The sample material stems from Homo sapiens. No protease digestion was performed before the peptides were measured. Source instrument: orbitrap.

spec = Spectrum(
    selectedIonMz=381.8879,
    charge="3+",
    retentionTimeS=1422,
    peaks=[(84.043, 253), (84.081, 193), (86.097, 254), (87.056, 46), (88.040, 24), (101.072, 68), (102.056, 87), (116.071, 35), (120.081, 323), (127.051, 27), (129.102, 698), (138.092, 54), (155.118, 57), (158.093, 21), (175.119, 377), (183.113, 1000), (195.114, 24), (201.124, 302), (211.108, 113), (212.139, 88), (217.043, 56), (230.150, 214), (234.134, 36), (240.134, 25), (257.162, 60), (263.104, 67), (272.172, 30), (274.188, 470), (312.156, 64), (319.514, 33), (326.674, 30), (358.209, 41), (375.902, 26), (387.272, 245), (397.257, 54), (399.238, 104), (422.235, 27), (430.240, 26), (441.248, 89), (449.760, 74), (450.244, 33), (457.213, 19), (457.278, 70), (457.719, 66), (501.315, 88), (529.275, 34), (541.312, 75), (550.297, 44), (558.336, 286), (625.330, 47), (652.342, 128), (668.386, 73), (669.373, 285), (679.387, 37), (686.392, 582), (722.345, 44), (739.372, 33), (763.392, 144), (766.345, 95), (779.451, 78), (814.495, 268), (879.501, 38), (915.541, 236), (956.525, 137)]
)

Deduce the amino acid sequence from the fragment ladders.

Converting the precursor at m/z 381.8879 (3+) to neutral mass gives 1142.642 Da.

y series, C-terminal end first, starting from the mass of water plus a proton (19.018):
y1 175.119: +156.101 = R
y2 274.188: +99.069 = V
y3 387.272: +113.084 = L/I
y4 501.315: +114.043 = N
y5 558.336: +57.021 = G
y6 686.392: +128.056 = Q
y7 814.495: +128.103 = K
y8 915.541: +101.046 = T
Going from the last y ion to the whole peptide (MH+): 228.11 = tentatively D + L/I, or E + V, or M + P, order unknown

These singly charged ions give only part of the sequence: [228.11]TKQGNLVR. Read L as L or I.

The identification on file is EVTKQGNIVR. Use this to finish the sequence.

The gap of 228.11 is EV, calculated 228.111.
Its calculated mass is 1142.641 Da, and the precursor gives 1142.642.

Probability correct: 0.99
Marked peaks: y1+ (175.12); y2+ (274.19); y3+ (387.27); y4+ (501.32); y5+ (558.34); y6+ (686.39); y7+ (814.50); y8+ (915.54); y1-NH3+ (158.09); y2-NH3+ (257.16); y5-NH3+ (541.31); y6-NH3+ (669.37); y7-NH3++ (399.24); y8-NH3++ (449.76); b2-H2O+ (211.11); b3-H2O+ (312.16); b6-H2O+ (625.33); b7-H2O+ (739.37); a1+ (102.06); a2+ (201.12); int. TK-H2O (212.14); int. TK (230.15); int. TKQ (358.21); int. VTKQ (457.28); imm E-H2O (84.04); imm K-NH3 (84.08); imm L/I (86.10); imm N (87.06); imm Q (101.07)